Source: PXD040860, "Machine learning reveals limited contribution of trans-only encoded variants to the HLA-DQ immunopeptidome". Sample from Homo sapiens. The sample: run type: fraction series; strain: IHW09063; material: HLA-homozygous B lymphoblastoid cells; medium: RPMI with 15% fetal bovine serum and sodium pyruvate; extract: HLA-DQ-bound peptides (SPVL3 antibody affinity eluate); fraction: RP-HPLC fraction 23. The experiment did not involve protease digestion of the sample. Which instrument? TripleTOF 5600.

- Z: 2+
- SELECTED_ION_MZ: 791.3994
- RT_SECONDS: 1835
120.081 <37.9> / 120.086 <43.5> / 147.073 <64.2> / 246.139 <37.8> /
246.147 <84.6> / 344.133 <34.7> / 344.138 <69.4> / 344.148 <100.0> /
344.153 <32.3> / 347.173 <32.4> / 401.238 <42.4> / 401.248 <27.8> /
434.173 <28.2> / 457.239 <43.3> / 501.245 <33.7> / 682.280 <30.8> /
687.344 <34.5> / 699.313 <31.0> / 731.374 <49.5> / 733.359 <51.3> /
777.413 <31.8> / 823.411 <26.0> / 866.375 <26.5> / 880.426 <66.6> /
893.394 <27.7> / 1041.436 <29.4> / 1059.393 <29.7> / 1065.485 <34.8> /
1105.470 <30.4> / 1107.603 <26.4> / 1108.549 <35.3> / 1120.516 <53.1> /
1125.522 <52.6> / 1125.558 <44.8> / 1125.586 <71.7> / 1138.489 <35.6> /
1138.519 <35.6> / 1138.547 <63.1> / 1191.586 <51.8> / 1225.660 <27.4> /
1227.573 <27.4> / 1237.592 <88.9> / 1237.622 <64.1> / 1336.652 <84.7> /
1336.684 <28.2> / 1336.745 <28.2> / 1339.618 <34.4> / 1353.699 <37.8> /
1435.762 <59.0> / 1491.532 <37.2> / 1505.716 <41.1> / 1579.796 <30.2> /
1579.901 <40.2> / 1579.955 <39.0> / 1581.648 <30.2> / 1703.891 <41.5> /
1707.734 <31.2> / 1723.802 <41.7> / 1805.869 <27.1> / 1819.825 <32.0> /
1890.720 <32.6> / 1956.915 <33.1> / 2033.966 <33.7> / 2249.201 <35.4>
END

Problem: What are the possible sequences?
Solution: VEDIFTSCKDVVVQ
Confidence: 0.99

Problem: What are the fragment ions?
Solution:
120.081  immonium F
147.073  y1
246.147  y2
344.148  b3
434.173  int. SCKD
457.239  b4
687.344  b6-H2O
733.359  y13-NH3++
1107.603  y10-H2O
1108.549  y10-NH3
1120.516  b10-H2O
1125.558  y10
1138.519  b10
1237.592  b11
1336.652  b12
1353.699  y12
1435.762  b13

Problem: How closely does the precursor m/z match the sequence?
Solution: Expected m/z 791.3951; deviation +5.5 ppm.

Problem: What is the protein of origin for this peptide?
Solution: 26S proteasome non-ATPase regulatory subunit 2 (PSMD2, Q13200), residues 278 to 291.

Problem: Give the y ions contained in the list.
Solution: y1, y2, y10 and y12.